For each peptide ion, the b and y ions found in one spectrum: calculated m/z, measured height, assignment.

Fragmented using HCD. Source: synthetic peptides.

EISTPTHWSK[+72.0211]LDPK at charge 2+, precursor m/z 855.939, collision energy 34
147.113	144 <y1>
243.134	64 <b2>
244.166	999 <y2>
330.166	39 <b3>
472.277	34 <y4>
640.835	72 <y10(2+)>
734.875	29 <y12(2+)>
759.425	43 <y6>
791.417	27 <y13(2+)>
945.504	91 <y7>
952.452	37 <b8>
1039.484	39 <b9>
1082.563	44 <y8>
1239.600	45 <b10>
1280.663	73 <y10>
1352.684	26 <b11>
1467.711	211 <b12>
1468.743	198 <y12>

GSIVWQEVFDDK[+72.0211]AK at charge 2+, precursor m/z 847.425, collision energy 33
147.113	696 <y1>
218.150	479 <y2>
258.145	999 <b3>
357.213	438 <b4>
418.266	342 <y3>
533.293	465 <y4>
648.320	283 <y5>
795.388	486 <y6>
894.457	340 <y7>
1337.637	203 <y10>

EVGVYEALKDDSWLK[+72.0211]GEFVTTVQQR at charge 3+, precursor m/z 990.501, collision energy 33
175.119	436 <y1>
229.118	321 <b2>
431.236	223 <y3>
732.400	290 <y6>
831.468	189 <y7>
978.537	279 <y8>
990.987	442 <y16(2+)>
1107.579	155 <y9>
1164.601	999 <y10>
1364.717	650 <y11>
1477.801	230 <y12>

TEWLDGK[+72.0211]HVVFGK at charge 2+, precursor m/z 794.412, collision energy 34
147.113	205 <y1>
204.134	430 <y2>
231.098	655 <b2>
351.203	512 <y3>
417.177	553 <b3>
450.271	270 <y4>
472.272	52 <y8(2+)>
529.785	214 <y9(2+)>
530.261	37 <b4>
549.340	146 <y5>
586.327	75 <y10(2+)>
679.367	78 <y11(2+)>
686.398	186 <y6>
886.515	64 <y7>
902.425	21 <b7>
943.536	264 <y8>
1039.484	112 <b8>
1058.563	999 <y9>
1138.553	108 <b9>
1171.647	396 <y10>
1237.621	71 <b10>
1357.726	149 <y11>
1384.690	27 <b11>

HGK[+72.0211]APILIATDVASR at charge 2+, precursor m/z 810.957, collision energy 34
175.119	78 <y1>
195.088	306 <b2>
262.151	11 <y2>
333.188	21 <y3>
395.204	427 <b3>
432.257	194 <y4>
451.777	6 <b8(2+)>
466.241	449 <b4>
547.283	19 <y5>
563.294	27 <b5>
578.340	16 <y11(2+)>
648.331	41 <y6>
676.378	37 <b6>
719.368	144 <y7>
742.428	5 <y14(2+)>
789.462	55 <b7>
832.452	138 <y8>
902.546	43 <b8>
945.536	142 <y9>
973.583	22 <b9>
1058.620	41 <y10>
1155.673	999 <y11>
1189.658	51 <b11>
1226.710	433 <y12>
1359.763	7 <b13>
1426.826	200 <y13>
1483.848	282 <y14>

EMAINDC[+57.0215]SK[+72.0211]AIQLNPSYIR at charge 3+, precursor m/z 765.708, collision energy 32
175.119	300 <y1>
261.090	171 <b2>
288.203	139 <y2>
318.179	116 <y5(2+)>
332.127	241 <b3>
375.201	22 <y6(2+)>
431.743	17 <y7(2+)>
445.212	70 <b4>
451.266	68 <y3>
538.298	116 <y4>
552.314	10 <y9(2+)>
559.254	43 <b5>
596.752	15 <b10(2+)>
635.351	933 <y5>
653.294	15 <b11(2+)>
674.281	58 <b6>
731.407	22 <y12(2+)>
749.394	999 <y6>
830.887	2 <b14(2+)>
862.478	671 <y7>
990.537	723 <y8>
1103.621	205 <y9>
1174.658	155 <y10>
1461.806	23 <y12>
1621.837	2 <y13>

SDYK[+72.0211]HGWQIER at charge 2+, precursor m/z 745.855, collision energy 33
175.119	408 <y1>
203.066	52 <b2>
304.162	85 <y2>
366.130	59 <b3>
417.246	71 <y3>
463.236	429 <y7(2+)>
545.304	110 <y4>
563.294	159 <y8(2+)>
566.246	91 <b4>
644.825	162 <y9(2+)>
702.339	39 <y10(2+)>
703.305	70 <b5>
731.383	170 <y5>
760.326	75 <b6>
788.405	999 <y6>
925.464	998 <y7>
946.405	43 <b7>
1074.464	52 <b8>
1125.580	153 <y8>
1187.548	41 <b9>
1288.643	35 <y9>
1316.591	29 <b10>

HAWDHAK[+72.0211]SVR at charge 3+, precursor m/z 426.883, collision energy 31
175.119	842 <y1>
209.103	645 <b2>
274.187	129 <y2>
281.171	62 <y4(2+)>
316.690	105 <y5(2+)>
324.138	696 <b5(2+)>
359.656	102 <b6(2+)>
361.219	446 <y3>
385.219	485 <y6(2+)>
395.183	159 <b3>
442.733	250 <y7(2+)>
459.714	97 <b7(2+)>
510.210	487 <b4>
535.773	296 <y8(2+)>
552.765	21 <b9(2+)>
561.336	843 <y4>
571.291	604 <y9(2+)>
632.373	999 <y5>
647.268	78 <b5>
718.306	20 <b6>
769.432	104 <y6>
884.458	160 <y7>

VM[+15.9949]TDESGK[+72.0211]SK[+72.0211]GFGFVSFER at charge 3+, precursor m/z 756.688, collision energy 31
175.119	322 <y1>
226.119	5 <y3(2+)>
247.111	277 <b2>
304.162	96 <y2>
348.159	41 <b3>
451.230	151 <y3>
463.186	83 <b4>
468.703	17 <b8(2+)>
512.219	3 <b9(2+)>
538.262	451 <y4>
592.228	129 <b5>
612.277	57 <b10(2+)>
623.317	51 <y10(2+)>
637.330	333 <y5>
640.787	65 <b11(2+)>
679.260	67 <b6>
714.322	16 <b12(2+)>
736.282	51 <b7>
766.891	6 <y12(2+)>
784.399	249 <y6>
795.402	3 <y13(2+)>
841.420	999 <y7>
903.439	4 <y15(2+)>
936.398	123 <b8>
982.951	3 <b17(2+)>
988.489	203 <y8>
1011.476	5 <y17(2+)>
1023.430	50 <b9>
1045.510	900 <y9>
1223.546	14 <b10>
1245.626	172 <y10>
1280.568	19 <b11>
1332.658	198 <y11>
1427.636	7 <b12>
1484.657	13 <b13>
1589.796	5 <y13>

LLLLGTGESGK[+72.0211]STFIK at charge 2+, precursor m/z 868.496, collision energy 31
147.113	303 <y1>
227.175	999 <b2>
260.197	131 <y2>
340.259	436 <b3>
407.265	177 <y3>
453.344	7 <b4>
470.261	8 <y8(2+)>
508.313	29 <y4>
510.365	14 <b5>
563.293	28 <y10(2+)>
595.345	145 <y5>
642.328	27 <y12(2+)>
698.870	105 <y13(2+)>
795.461	14 <y6>
797.477	37 <b8>
939.515	180 <y8>
941.530	63 <b10>
1068.557	67 <y9>
1125.579	91 <y10>
1141.646	13 <b11>
1226.626	110 <y11>
1283.648	343 <y12>
1396.732	78 <y13>
1509.816	19 <y14>

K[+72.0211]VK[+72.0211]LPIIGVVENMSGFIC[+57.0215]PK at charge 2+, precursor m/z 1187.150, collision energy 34
147.113	97 <y1>
244.166	423 <y2>
300.192	442 <b2>
500.308	999 <b3>
613.392	105 <b4>
710.445	37 <b5>
721.370	39 <y6>

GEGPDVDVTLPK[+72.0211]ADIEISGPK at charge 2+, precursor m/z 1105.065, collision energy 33
147.113	18 <y1>
187.071	40 <b2>
244.093	46 <b3>
244.166	38 <y2>
301.187	59 <y3>
388.219	148 <y4>
456.173	52 <b5>
501.303	148 <y5>
555.241	68 <b6>
613.835	30 <y11(2+)>
630.346	129 <y6>
670.268	71 <b7>
743.430	121 <y7>
769.336	38 <b8>
858.457	81 <y8>
870.384	18 <b9>
929.494	110 <y9>
983.468	33 <b10>
983.486	33 <b19(2+)>
1129.610	47 <y10>
1226.663	999 <y11>
1339.747	156 <y12>
1440.794	260 <y13>
1539.863	71 <y14>
1654.890	143 <y15>
1753.958	25 <y16>

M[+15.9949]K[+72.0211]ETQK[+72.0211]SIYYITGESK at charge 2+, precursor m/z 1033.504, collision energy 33
147.113	106 <y1>
234.145	480 <y2>
348.159	858 <b2>
363.187	60 <y3>
420.209	474 <y4>
477.201	561 <b3>
521.257	999 <y5>
578.249	164 <b4>
634.341	526 <y6>
706.308	89 <b5>
797.404	453 <y7>
906.424	97 <b6>
960.451	591 <b15(2+)>
960.467	591 <y8>
993.456	35 <b7>
1073.551	228 <y9>
1160.583	538 <y10>
1360.699	313 <y11>
1488.758	96 <y12>
1589.806	189 <y13>
1718.848	105 <y14>

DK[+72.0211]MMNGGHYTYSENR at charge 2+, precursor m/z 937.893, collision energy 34
175.119	127 <y1>
289.162	265 <y2>
316.150	999 <b2>
418.204	67 <y3>
447.191	451 <b3>
505.237	241 <y4>
535.239	50 <y8(2+)>
578.231	37 <b4>
592.260	25 <y10(2+)>
649.281	74 <y11(2+)>
668.300	234 <y5>
714.802	130 <y12(2+)>
749.296	39 <b6>
769.348	440 <y6>
780.322	106 <y13(2+)>
880.380	38 <y14(2+)>
932.411	480 <y7>
943.376	100 <b8>
1069.470	258 <y8>
1106.439	61 <b9>
1126.491	199 <y9>
1183.513	499 <y10>
1207.487	33 <b10>
1297.556	501 <y11>
1428.596	388 <y12>
1559.637	195 <y13>